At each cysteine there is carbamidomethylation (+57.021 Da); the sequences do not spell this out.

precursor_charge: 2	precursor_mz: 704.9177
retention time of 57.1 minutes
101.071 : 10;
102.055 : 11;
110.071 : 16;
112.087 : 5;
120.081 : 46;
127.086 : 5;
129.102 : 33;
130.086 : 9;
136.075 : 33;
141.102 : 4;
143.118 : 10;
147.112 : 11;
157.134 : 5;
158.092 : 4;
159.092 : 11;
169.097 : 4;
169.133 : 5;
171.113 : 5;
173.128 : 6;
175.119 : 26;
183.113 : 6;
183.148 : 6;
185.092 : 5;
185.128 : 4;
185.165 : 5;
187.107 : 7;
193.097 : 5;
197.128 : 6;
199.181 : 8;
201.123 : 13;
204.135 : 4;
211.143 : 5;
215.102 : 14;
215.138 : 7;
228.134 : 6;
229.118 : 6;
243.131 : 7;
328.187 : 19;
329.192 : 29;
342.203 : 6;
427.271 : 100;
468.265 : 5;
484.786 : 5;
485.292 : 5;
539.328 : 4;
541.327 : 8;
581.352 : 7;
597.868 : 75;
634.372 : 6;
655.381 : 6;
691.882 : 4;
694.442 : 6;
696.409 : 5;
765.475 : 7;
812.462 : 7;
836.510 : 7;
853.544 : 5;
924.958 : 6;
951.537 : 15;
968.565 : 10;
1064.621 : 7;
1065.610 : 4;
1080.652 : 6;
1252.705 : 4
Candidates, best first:
1. VDILDAALLRPGR (prob. 99%)
Mods: none; Matched intensity: 56%; Bond coverage: 8 of 12; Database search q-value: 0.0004; Source protein: ATP-dependent zinc metalloprotease FtsH (ftsH, A0A6B9XNC3); Location: 328-340; Protein's organism: Phaeodactylum tricornutum; Observed mass: 1407.821 Da; Residues whose order the peaks leave open: A6-L9, P11-G12
Fragment ions: y1 = 175.119; y3 = 329.192; y4 = 485.292; y8 = 853.544; y8^2 = 427.271; y9 = 968.565; y9^2 = 484.786; y10^2 = 541.327; y11^2 = 597.868; y12^2 = 655.381; b2 = 215.102; b3 = 328.187; b10 = 1080.652; y1-17 = 158.092; y4-17 = 468.265; y5-17 = 581.352; y6-17 = 694.442; y7-17 = 765.475; y8-17 = 836.510; y9-17 = 951.537; y10-17 = 1064.621; a2 = 187.107; parent-17^2 = 696.409; int AL-28 = 157.134; int AL = 185.128; int DI-28 = 201.123; int DI = 229.118; int DIL = 342.203; immonium R-17 = 112.087

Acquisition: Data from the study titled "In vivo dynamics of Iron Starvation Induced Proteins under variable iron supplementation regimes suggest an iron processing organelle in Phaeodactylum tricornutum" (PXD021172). Species: Phaeodactylum tricornutum. Sample conditions: material: cells. Digest: trypsin. Acquisition instrument: Q Exactive Plus.